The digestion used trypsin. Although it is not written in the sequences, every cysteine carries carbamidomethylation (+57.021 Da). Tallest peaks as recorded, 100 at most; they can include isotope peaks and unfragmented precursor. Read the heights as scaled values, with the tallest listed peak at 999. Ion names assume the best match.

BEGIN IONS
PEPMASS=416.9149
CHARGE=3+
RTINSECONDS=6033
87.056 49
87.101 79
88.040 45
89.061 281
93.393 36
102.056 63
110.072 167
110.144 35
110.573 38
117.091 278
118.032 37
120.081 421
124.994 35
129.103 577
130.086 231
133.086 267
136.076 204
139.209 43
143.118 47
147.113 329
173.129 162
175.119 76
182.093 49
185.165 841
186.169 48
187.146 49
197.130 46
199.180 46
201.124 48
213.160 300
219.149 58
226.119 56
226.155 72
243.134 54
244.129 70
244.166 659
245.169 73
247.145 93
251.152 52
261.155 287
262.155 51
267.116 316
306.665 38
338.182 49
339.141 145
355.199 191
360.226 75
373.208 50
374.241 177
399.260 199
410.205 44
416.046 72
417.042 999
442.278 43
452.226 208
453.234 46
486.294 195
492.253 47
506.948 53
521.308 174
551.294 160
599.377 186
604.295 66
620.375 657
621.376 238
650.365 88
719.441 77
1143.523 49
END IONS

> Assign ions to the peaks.
147.11 y1, 244.17 y2, 373.21 y3, 486.29 y4, 599.38 y5, 399.26 y7 2+, 339.14 b3, 452.23 b4, 551.29 b5, 650.37 b6, 129.10 y1-H2O, 130.09 y1-NH3, 226.16 y2-H2O, 355.20 y3-H2O, 87.06 a1, 338.18 int SHL, 102.06 E immonium, 110.07 H immonium, 245.17 y2 M+1, 453.23 b4 M+1

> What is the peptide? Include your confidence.
NSHLVVLIEPK, 99%

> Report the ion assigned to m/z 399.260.
The ion at m/z 399.260 is y7 2+, corresponding to the last 7 residues (VVLIEPK), charge 2+.

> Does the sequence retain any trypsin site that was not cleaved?
No missed sites.

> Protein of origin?
Neuraminyllactose-binding hemagglutinin (BB406_06005, A0A2A6YJI0, Helicobacter pylori), residues 56 to 66; it is shared, with other genes numbering 4.

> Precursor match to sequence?
Theoretical m/z 416.9152; mass error -0.7 ppm.